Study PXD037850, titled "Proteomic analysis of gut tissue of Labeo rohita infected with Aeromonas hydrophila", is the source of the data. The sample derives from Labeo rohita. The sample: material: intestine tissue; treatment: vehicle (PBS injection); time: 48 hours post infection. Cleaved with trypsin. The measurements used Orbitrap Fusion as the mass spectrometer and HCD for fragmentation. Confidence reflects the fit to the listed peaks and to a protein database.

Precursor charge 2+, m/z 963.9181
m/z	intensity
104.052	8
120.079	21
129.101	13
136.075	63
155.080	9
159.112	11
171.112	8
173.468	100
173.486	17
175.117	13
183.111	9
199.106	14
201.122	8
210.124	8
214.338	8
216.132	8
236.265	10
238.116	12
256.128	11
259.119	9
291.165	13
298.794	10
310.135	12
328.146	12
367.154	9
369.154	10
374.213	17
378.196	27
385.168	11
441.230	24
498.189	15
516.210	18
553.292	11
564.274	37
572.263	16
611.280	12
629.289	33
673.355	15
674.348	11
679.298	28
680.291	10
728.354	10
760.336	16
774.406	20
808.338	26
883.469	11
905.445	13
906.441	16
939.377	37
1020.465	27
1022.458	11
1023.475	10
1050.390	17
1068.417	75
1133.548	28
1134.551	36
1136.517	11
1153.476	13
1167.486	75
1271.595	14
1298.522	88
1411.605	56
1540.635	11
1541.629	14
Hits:
* MGPTELMVEMEDWSGSK: 99%
Monoisotopic mass: 1925.8209 Da
Mass error: +0.4 ppm
Share of listed intensity explained: 55%
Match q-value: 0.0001
From protein: Fibrinogen beta chain (H4Q32_005524, A0ABQ8N0V5)
Residues: 326-342
Order not fixed by the main ion series: M1-T4, G15-K17
Explained peaks: M immonium = 104.05, y1-H2O = 129.10, GP internal = 155.08, PT-CO internal = 171.11, PT internal = 199.11, y2-H2O = 216.13, GPT-H2O internal = 238.12, GPT internal = 256.13, y3 = 291.17, PTE-H2O internal = 310.14, PTE internal = 328.15, b4-H2O = 369.15, y4 = 378.20, GPTE internal = 385.17, PTEL internal = 441.23, b5-H2O = 498.19, b5 = 516.21, y5 = 564.27, b6-H2O = 611.28, b6 = 629.29, y6 = 679.30, b7 = 760.34, y7 = 808.34, y8 = 939.38, y9 = 1068.42, y10 = 1167.49, y11 = 1298.52, y12 = 1411.61, y13 = 1540.64, y13 isotope = 1541.63
Another precursor seems to contribute: SVDELTHSTNSVYGYVLDMTAEVAQR/3 at m/z 962.46, with y1 = 175.12, y3 = 374.21, y6 = 673.36, y7 = 774.41, y8 = 905.45, y9 = 1020.47, y10 = 1133.55